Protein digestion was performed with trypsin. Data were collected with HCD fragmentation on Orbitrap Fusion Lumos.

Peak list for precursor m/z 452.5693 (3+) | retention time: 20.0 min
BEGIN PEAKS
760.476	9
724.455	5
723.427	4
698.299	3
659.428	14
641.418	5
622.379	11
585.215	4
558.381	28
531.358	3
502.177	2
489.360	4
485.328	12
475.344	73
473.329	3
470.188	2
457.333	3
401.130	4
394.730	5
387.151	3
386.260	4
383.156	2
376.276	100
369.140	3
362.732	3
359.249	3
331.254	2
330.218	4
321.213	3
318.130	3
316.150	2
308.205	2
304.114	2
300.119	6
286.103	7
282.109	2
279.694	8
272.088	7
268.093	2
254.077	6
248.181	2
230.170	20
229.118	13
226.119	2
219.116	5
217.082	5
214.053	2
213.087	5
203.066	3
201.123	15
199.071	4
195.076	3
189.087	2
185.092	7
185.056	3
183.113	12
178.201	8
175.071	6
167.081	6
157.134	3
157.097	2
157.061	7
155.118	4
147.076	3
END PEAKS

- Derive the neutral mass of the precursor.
  1354.686 Da, calculated as (m/z − 1.00728) × 3.

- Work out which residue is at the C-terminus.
  It is lysine (K).

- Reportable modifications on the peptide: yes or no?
  Yes, the peptide carries oxidation on M8 and a TMT 6/10/11-plex tag on K10.

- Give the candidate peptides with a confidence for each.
  LDSSETTM[Oxidation]VK[TMT6plex] - almost certain, 99%

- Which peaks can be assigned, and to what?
  147.08 is internal SS-CO, 157.06 is internal SS-H2O, 175.07 is internal SS, 185.06 is internal DS-H2O, 189.09 is internal SE-CO, 199.07 is internal SE-H2O, 201.12 is a2, 203.07 is internal DS, 217.08 is internal SE, 229.12 is b2, 230.17 is tag ion, 286.10 is internal SSE-H2O, 300.12 is internal SET-H2O, 304.11 is internal SSE, 316.15 is b3, 318.13 is internal SET, 359.25 is y1-NH3, 376.28 is y1, 457.33 is y2-H2O, 475.34 is y2, 558.38 is y3-CH4SO, 622.38 is y3, 659.43 is y4-CH4SO, 723.43 is y4, 760.48 is y5-CH4SO

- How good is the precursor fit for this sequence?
  Using the theoretical m/z of 452.5690, one obtains an error of +0.6 ppm.

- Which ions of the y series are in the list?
  y1, y2, y3 and y4.

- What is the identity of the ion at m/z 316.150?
  m/z 316.150 corresponds to b3, i.e. the first 3 residues (LDS), charge 1+.

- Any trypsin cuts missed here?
  No, none.